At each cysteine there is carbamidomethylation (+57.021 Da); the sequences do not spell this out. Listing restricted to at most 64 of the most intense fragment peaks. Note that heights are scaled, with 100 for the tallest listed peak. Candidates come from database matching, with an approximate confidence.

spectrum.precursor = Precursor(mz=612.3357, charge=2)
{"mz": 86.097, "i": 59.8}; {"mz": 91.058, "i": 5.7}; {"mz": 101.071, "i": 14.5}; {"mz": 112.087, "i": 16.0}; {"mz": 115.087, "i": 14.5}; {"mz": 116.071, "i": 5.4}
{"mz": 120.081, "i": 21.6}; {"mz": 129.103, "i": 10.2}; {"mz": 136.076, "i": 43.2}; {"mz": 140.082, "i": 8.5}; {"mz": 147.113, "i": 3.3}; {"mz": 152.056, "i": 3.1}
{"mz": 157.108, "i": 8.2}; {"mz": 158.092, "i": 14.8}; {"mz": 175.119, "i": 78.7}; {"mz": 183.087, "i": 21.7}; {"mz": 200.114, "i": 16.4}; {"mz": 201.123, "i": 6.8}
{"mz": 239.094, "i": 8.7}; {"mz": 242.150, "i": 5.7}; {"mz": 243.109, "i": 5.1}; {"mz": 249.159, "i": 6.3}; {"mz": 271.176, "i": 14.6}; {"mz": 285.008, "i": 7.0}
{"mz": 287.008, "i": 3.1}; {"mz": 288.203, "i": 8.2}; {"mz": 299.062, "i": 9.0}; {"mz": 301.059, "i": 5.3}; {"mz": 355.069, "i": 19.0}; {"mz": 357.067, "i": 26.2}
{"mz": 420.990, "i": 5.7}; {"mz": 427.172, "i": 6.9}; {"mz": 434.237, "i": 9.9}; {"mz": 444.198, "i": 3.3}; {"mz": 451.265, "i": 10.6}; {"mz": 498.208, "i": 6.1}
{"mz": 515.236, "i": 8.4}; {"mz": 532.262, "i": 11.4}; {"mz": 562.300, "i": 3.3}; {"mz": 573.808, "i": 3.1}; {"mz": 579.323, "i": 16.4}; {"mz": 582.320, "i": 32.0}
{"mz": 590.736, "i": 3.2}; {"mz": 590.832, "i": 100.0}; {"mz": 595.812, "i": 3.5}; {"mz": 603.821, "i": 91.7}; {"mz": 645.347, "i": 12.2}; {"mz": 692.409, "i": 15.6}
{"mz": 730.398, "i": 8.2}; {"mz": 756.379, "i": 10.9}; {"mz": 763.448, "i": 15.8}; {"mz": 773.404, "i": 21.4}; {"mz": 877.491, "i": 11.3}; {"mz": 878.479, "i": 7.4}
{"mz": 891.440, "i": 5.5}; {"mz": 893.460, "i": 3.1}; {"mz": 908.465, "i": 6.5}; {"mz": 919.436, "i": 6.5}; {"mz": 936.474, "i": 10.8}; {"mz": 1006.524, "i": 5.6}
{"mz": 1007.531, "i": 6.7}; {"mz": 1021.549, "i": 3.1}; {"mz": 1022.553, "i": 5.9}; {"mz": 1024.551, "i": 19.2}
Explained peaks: 175.119 = y1; 288.203 = y2; 451.265 = y3; 579.323 = y4; 692.409 = y5; 763.448 = y6; 877.491 = y7; 1024.551 = y8; 200.114 = b1; 532.262 = b4; 645.347 = b5; 773.404 = b6; 936.474 = b7; 157.108 = y1-H2O; 158.092 = y1-NH3; 271.176 = y2-NH3; 434.237 = y3-NH3; 562.300 = y4-NH3; 1007.531 = y8-NH3; 444.198 = b3-NH3; 515.236 = b4-NH3; 756.379 = b6-NH3; 919.436 = b7-NH3; 603.821 = prec-NH3²⁺; 242.150 = LQ internal; 86.097 = L/I immonium; 101.071 = Q immonium; 112.087 = R-NH3 immonium; 120.081 = F immonium; 136.076 = Y immonium
Leading candidate: (carb)-RFNALQYLR (99%)
Theoretical neutral mass: 1222.6571 Da
Precursor mass error: -0.2 ppm
Matched intensity: 61%
From protein: Lumican (LUM, P51884)
Protein positions: 227-235
Protein's organism: Homo sapiens
Measured neutral mass: 1222.657 Da
Order taken from the database: none

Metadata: Taxonomy: Homo sapiens. Sample details: material: lung tissue; clinical group: lung squamous cell carcinoma tumor; method: label-free LC-MS/MS, Q Exactive, basic reversed-phase fractionation; fraction: bRPLC fraction 04. Protease used: trypsin. Which fragmentation method? HCD.